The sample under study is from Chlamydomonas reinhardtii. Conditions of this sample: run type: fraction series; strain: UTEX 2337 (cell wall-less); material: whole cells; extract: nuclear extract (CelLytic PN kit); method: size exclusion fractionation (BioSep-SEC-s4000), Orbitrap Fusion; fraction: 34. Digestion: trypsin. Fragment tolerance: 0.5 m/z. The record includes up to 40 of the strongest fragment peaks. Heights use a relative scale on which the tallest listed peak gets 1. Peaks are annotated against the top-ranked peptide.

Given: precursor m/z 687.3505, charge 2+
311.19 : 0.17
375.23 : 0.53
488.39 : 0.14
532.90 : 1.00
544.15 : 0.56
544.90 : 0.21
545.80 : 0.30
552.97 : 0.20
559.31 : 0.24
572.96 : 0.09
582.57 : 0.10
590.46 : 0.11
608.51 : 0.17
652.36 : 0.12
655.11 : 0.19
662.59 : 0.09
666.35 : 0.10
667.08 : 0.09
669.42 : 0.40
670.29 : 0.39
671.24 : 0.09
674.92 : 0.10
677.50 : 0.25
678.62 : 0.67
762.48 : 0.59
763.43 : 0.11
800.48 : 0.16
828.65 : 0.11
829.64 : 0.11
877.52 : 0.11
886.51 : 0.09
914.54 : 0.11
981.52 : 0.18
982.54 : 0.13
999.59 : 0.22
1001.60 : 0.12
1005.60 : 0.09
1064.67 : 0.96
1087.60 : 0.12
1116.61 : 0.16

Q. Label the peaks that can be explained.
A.
y3	375.23
y4	488.39
y5	559.31
y11^2	608.51
b7-H2O or y6-H2O	669.42
precursor-H2O^2	678.62
y7	800.48
b9	886.51
y8	914.54
b10-H2O	981.52
b10	999.59
y9	1001.60
y10	1116.61

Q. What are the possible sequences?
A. {"GTVDSNIQAIAER": "almost certain, 99%"}

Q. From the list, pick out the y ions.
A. y3, y4, y5, y7, y8, y9, y10 and y11.

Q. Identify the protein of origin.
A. Uncharacterized protein (CHLRE_02g087600v5, A0A2K3E133), residues 967 to 979.

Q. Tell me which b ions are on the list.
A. b9 and b10.

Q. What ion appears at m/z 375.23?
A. That peak, m/z 375.23, is y3: the last 3 residues (AER), charge 1+.